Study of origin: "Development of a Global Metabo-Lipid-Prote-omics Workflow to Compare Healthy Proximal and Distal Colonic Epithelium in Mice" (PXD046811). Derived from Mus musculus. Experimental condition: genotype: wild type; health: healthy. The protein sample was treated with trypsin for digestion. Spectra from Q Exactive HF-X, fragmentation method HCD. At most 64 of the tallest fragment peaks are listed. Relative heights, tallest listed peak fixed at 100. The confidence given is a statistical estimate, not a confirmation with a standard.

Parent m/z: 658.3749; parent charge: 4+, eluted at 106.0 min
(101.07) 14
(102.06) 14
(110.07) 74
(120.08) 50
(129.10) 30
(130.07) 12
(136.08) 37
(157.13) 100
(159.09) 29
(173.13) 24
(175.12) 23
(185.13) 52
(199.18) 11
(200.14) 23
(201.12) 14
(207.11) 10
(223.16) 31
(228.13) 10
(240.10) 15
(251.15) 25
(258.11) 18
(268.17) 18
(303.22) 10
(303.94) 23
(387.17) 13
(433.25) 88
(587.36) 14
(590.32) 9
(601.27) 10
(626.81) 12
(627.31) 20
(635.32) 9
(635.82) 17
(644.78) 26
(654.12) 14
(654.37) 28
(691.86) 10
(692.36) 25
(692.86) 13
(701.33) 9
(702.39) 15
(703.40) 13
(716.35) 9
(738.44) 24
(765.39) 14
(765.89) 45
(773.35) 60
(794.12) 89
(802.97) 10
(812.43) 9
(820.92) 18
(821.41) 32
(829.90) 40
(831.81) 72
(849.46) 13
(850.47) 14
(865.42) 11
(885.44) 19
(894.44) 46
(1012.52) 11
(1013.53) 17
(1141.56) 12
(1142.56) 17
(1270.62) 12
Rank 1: HLFRVPNYQALLRGVLYQTVSR
Assignment confidence: tentative, 60%
Could also be: none in contention
Observed mass: 2629.470 Da
Peak labels:
(101.07) 14 = immonium Q
(102.06) 14 = n/a
(110.07) 74 = immonium H
(120.08) 50 = immonium F
(129.10) 30 = n/a
(130.07) 12 = n/a
(136.08) 37 = immonium Y
(157.13) 100 = n/a
(159.09) 29 = n/a
(173.13) 24 = n/a
(175.12) 23 = y1
(185.13) 52 = n/a
(199.18) 11 = n/a
(200.14) 23 = n/a
(201.12) 14 = n/a
(207.11) 10 = n/a
(223.16) 31 = a2
(228.13) 10 = n/a
(240.10) 15 = n/a
(251.15) 25 = b2
(258.11) 18 = n/a
(268.17) 18 = n/a
(303.22) 10 = n/a
(303.94) 23 = n/a
(387.17) 13 = n/a
(433.25) 88 = int(GVLY)
(587.36) 14 = n/a
(590.32) 9 = n/a
(601.27) 10 = n/a
(626.81) 12 = n/a
(627.31) 20 = n/a
(635.32) 9 = n/a
(635.82) 17 = n/a
(644.78) 26 = n/a
(654.12) 14 = precursor-NH3 4+
(654.37) 28 = precursor-NH3 4+ M+1
(691.86) 10 = n/a
(692.36) 25 = n/a
(692.86) 13 = n/a
(701.33) 9 = n/a
(702.39) 15 = n/a
(703.40) 13 = n/a
(716.35) 9 = n/a
(738.44) 24 = y13 2+
(765.39) 14 = n/a
(765.89) 45 = n/a
(773.35) 60 = n/a
(794.12) 89 = y20 3+
(802.97) 10 = n/a
(812.43) 9 = n/a
(820.92) 18 = n/a
(821.41) 32 = n/a
(829.90) 40 = n/a
(831.81) 72 = y21 3+
(849.46) 13 = y7-NH3
(850.47) 14 = n/a
(865.42) 11 = n/a
(885.44) 19 = n/a
(894.44) 46 = n/a
(1012.52) 11 = n/a
(1013.53) 17 = n/a
(1141.56) 12 = n/a
(1142.56) 17 = n/a
(1270.62) 12 = n/a
Likely co-fragmented peptide: ALEQFLQEYFDGNLKR (3+, m/z 657.67): 185.13 -> b2, 303.22 -> y2, 587.36 -> y5, 702.39 -> y6, 1012.52 -> y8, 1141.56 -> y9